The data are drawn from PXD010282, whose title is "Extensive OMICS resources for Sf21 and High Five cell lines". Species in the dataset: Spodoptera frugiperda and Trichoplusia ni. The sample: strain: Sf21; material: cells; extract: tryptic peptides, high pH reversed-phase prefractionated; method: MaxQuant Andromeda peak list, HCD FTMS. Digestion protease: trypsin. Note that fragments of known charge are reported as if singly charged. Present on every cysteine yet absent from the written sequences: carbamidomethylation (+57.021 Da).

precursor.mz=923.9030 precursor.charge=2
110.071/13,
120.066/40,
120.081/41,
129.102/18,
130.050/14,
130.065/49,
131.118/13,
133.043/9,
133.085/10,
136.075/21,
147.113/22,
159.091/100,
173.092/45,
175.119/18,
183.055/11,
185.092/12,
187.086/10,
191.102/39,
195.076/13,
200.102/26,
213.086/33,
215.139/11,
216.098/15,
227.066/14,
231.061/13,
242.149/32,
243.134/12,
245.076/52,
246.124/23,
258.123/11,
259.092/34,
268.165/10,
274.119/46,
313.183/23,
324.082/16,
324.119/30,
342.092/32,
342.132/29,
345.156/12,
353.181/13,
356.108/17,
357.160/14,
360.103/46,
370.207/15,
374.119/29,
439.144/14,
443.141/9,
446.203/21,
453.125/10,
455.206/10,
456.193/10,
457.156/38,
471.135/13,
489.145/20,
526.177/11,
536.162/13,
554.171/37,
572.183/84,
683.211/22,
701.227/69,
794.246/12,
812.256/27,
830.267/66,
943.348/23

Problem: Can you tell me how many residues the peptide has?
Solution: 16 residues long.

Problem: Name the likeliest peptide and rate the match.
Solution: (pyro)-QTEDDEELAQLQSWAT
Confidence: confident

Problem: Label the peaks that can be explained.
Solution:
120.066	y1
159.091	imm W
173.092	y2-H2O
185.092	a2
191.102	y2
195.076	b2-H2O
200.102	int. AQ
213.086	b2
215.139	int. EL-CO
216.098	int. QS
227.066	int. ED-H2O
231.061	int. DD
242.149	int. QL
243.134	int. EL
245.076	int. ED
246.124	int. SW-CO
258.123	int. WA
259.092	int. EE
274.119	int. SW
324.119	b3-H2O
342.092	int. EDD-H2O
342.132	b3
345.156	int. SWA
356.108	int. DEE-H2O
360.103	int. EDD
370.207	int. QLQ
374.119	int. DEE
439.144	b4-H2O
446.203	y4-H2O
457.156	b4
489.145	int. EDDE
554.171	b5-H2O
572.183	b5
683.211	b6-H2O
701.227	b6
812.256	b7-H2O
830.267	b7
943.348	b8